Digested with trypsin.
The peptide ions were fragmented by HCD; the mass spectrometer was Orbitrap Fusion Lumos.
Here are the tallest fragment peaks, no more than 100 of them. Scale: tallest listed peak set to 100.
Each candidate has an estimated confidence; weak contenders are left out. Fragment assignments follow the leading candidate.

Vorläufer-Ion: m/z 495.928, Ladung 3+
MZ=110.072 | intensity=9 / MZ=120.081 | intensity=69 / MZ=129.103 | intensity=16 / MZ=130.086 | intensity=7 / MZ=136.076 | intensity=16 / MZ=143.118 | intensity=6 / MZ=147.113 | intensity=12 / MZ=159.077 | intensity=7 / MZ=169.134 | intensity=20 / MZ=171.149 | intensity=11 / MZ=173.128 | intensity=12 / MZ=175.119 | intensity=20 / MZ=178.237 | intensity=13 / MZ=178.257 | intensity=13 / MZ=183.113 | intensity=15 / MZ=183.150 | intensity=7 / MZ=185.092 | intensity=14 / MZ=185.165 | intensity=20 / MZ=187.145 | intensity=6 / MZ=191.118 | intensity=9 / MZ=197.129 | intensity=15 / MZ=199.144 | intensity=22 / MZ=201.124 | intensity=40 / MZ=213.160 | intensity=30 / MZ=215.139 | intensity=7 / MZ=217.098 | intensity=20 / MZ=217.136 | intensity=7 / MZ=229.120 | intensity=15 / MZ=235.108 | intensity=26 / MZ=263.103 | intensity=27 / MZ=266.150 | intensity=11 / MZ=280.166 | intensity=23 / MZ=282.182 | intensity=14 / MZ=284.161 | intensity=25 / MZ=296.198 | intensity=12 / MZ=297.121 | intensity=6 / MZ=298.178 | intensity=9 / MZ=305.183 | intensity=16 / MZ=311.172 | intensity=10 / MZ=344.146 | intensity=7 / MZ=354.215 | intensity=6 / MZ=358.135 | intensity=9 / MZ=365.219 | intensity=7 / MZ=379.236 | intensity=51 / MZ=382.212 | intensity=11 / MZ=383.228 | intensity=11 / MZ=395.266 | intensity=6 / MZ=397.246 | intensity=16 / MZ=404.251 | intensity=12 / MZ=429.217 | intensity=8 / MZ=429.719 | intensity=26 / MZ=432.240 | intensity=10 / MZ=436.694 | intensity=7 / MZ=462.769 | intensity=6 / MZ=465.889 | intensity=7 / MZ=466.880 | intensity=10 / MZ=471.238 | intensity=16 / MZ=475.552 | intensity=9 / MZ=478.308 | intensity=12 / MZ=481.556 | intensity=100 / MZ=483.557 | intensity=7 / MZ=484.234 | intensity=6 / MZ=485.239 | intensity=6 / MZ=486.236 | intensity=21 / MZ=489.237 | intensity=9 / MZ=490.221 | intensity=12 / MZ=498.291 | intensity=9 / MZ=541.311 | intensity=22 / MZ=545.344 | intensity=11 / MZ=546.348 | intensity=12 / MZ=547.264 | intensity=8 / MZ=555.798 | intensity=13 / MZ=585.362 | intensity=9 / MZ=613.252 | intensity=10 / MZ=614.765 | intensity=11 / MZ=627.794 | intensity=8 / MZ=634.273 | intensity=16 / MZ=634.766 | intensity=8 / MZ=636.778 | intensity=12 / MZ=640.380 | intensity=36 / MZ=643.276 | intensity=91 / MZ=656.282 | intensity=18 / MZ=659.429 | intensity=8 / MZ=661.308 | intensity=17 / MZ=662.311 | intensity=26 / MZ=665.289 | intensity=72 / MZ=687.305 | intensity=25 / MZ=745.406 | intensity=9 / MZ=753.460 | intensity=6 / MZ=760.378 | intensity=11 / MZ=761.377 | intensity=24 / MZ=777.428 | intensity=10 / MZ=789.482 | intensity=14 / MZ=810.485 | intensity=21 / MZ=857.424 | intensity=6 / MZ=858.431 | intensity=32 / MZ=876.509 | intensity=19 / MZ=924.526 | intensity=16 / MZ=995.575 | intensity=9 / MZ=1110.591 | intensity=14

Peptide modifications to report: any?
None.

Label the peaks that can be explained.
m/z 147.113: y1 +K
m/z 305.183: y3 +SA
m/z 404.251: y4 +V
m/z 541.311: y5 +H
m/z 640.380: y6 +V
m/z 753.460: y7 +I
m/z 810.485: y8 +G
m/z 924.526: y9 +N
m/z 462.769: y9^2+
m/z 995.575: y10 +A
m/z 498.291: y10^2+
m/z 1110.591: y11 +D
m/z 555.798: y11^2+
m/z 263.103: b2 +FD
m/z 129.103: y1-18
m/z 130.086: y1-17
m/z 201.124: y2-17
m/z 235.108: a2
m/z 344.146: int(DID)
m/z 358.135: int(DANG)
m/z 110.072: immonium H
m/z 120.081: immonium F

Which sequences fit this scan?
FDIDANGIVHVSAK - confident, 99%

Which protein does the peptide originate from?
Chaperone protein DnaK (dnaK, Q2RKX4), residues 447 to 460 (not unique: other genes encoding it, 1).

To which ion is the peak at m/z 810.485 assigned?
At m/z 810.485 the ion is y8, which denotes the last 8 residues (GIVHVSAK), charge 1+.

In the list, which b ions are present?
b2.